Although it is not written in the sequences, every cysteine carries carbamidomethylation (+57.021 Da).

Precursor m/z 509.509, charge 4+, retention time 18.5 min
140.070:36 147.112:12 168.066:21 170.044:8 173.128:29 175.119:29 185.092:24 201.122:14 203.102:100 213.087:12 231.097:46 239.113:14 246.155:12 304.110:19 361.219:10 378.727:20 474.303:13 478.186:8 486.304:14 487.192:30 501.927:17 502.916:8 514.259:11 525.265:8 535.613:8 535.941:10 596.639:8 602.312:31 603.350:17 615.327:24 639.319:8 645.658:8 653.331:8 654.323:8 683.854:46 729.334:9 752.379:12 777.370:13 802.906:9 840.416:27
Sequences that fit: {"TESLTHHCALENRPLTR": 0.99}
Modifications: only the fixed ones | Calculated monoisotopic mass: 2034.0065 Da | Bond coverage: 8 of 16 | Organism: Bos taurus | Precursor neutral mass: 2034.007 Da
Matched peaks: a2 (203.102); b2 (231.097); y11^2 (683.854); y15^3 (602.312); y1 (175.119); internal-SL-CO (173.128); y10^2 (615.327); y6^2 (378.727); y12^3 (501.927); y4 (486.304); internal-TH (239.113); internal-SL (201.122); y12^2 (752.379); b2-H2O (213.087); y13^2 (802.906); y13^3 (535.613)

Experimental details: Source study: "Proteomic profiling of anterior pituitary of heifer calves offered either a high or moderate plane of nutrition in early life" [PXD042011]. The analysed material came from Bos taurus. Experimental condition: material: anterior pituitary; time: 21 weeks of age. The protease here was trypsin. Which instrument and fragmentation? Q Exactive HF and HCD.